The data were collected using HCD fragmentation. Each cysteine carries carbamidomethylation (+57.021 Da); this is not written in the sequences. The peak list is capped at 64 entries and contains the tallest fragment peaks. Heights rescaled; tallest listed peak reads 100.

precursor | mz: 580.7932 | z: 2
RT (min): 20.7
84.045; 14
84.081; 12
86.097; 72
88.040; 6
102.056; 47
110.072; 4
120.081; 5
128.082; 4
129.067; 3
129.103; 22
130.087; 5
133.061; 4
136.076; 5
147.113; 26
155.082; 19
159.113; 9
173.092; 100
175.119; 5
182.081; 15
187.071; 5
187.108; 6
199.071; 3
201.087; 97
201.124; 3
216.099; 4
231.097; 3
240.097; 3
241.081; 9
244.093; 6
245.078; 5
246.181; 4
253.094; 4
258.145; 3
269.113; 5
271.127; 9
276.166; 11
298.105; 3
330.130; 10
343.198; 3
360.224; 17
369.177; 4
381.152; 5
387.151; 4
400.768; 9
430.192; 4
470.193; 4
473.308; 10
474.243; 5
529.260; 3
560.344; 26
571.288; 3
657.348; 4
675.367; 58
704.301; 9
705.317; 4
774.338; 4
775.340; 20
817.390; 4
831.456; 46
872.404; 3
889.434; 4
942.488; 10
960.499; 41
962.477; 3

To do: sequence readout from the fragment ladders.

A neutral mass of 1159.572 Da follows from the precursor at m/z 580.7932 with charge 2+.

y fragments, read from the C-terminus, starting with one water and one proton (19.018):
y1 147.113: +128.095 = K
y2 246.181: +99.068 = V
y3 360.224: +114.043 = N
y4 473.308: +113.084 = L/I
y5 560.344: +87.036 = S
y6 675.367: +115.023 = D
y(n) 831.456: +156.089 = a gap, perhaps R, or G + V
y(n) 960.499: +129.043 = E
MH+ minus the last y ion: 200.08 = a gap, perhaps A + E

b ladder from the N-terminus, baseline proton = 1.007:
b2 201.087: +200.080 = a gap, perhaps A + E
b3 330.130: +129.043 = E
b4 387.151: +57.021 = G

From b 387.151, y 675.367 and the neutral mass: 99.07 = V

Sequence with mass gaps: <gap 200.080>EGVDSLNVK. L stands for leucine or isoleucine, which have the same mass.

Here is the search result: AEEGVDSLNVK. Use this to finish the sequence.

- AE: calculated 200.080, observed 200.080
Its calculated mass is 1159.572 Da, and the precursor gives 1159.572.

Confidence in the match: 99%
Fragment ions:
y1 +K 147.113
y2 +V 246.181
y3 +N 360.224
y4 +L 473.308
y5 +S 560.344
y6 +D 675.367
y8 +GV 831.456
y9 +E 960.499
b2 +AE 201.087
b3 +E 330.130
b4 +G 387.151
y1-H2O 129.103
y1-NH3 130.087
y3-NH3 343.198
y9-H2O 942.488
a2 173.092
EG internal 187.071
SL internal 201.124
DSLN internal 430.192
imm E-H2O 84.045
imm K-NH3 84.081
imm L/I 86.097
imm D 88.040
imm E 102.056